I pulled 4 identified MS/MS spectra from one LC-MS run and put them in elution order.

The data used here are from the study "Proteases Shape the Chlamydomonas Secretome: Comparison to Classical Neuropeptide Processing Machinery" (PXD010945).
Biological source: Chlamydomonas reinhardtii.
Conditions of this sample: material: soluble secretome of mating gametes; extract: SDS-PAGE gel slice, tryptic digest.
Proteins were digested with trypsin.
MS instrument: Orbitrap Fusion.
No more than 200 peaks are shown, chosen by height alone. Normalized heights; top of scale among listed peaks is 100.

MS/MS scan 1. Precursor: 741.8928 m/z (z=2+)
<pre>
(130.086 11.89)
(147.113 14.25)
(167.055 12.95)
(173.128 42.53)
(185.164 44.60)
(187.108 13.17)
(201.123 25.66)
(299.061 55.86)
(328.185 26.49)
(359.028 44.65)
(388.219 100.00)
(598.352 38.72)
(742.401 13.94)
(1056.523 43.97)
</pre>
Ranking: {"LVDVSNGEAPLPGSK": "very likely"}
Taxon: Chlamydomonas reinhardtii
Residues whose order the peaks leave open: L1-D3, S5-A9, P10-L11, P12-S14
Peak labels: y1 (147.113); y4 (388.219); y6 (598.352); y11 (1056.523); b3 (328.185); y1-NH3 (130.086); a2 (185.164); internal VS (187.108)

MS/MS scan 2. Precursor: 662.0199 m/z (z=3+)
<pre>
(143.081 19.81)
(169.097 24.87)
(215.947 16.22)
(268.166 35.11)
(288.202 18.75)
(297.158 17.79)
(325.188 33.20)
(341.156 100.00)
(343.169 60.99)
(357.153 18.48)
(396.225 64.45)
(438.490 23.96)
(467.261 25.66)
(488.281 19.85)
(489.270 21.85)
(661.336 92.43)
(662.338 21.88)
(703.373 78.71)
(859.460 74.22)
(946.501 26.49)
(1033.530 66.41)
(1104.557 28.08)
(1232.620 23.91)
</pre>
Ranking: {"AAATVAPVAGAASSGVSQAELR": "very likely"}
Taxon: Chlamydomonas reinhardtii
Residues whose order the peaks leave open: A3-A9, G10-A11, G15-V16, S17-Q18, A19-E20, L21-R22
Peak labels: y2 (288.202); y4 (488.281); y6 (703.373); y8 (859.460); y9 (946.501); y10 (1033.530); y11 (1104.557); y13 (1232.620); b2 (143.081); b4-H2O (297.158); b5-H2O (396.225); b6-H2O (467.261); internal AP (169.097); internal VAP (268.166); internal PVAG (325.188)

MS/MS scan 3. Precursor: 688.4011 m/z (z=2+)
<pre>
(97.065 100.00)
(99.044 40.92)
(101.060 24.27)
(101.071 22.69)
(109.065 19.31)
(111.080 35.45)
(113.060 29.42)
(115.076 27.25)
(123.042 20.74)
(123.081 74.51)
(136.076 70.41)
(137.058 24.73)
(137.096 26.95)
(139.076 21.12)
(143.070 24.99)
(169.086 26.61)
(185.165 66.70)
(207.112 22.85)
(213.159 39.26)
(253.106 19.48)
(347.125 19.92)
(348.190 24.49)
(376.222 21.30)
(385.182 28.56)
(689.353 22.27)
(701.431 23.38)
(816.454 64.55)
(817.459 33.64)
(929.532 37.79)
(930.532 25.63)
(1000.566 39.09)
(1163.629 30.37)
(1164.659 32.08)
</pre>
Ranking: {"VLYAIDIATGALR": "very likely"}
Taxon: Chlamydomonas reinhardtii
Residues whose order the peaks leave open: V1-L2, I7-R13
Peak labels: y7 (701.431); y8 (816.454); y9 (929.532); y10 (1000.566); y11 (1163.629); b2 (213.159); b3 (376.222); a2 (185.165); internal LYA (348.190); immonium Y (136.076); y8+i (817.459); y9+i (930.532)

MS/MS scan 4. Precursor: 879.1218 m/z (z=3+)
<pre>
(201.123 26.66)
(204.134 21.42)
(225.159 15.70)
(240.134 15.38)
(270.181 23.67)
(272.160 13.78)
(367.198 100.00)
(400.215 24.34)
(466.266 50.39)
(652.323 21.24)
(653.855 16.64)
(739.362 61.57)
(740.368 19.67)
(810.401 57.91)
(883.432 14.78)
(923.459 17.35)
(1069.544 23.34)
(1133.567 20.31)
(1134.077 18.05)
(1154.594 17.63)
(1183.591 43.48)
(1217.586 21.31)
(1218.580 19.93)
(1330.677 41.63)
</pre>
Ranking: {"VAVTGASGNIANHLLFM(+15.99)LASGEVYGK": "very likely"}
Taxon: Chlamydomonas reinhardtii
Residues whose order the peaks leave open: V1-V3, T4-L14, F16-L18, G21-E22, G25-K26
Peak labels: y2 (204.134); y3 (367.198); y4 (466.266); y6 (652.323); y7 (739.362); y8 (810.401); y11 (1217.586); y12 (1330.677); y23^2 (1183.591); b3 (270.181); internal VT (201.123); internal AVT (272.160); y7+i (740.368); y11+i (1218.580)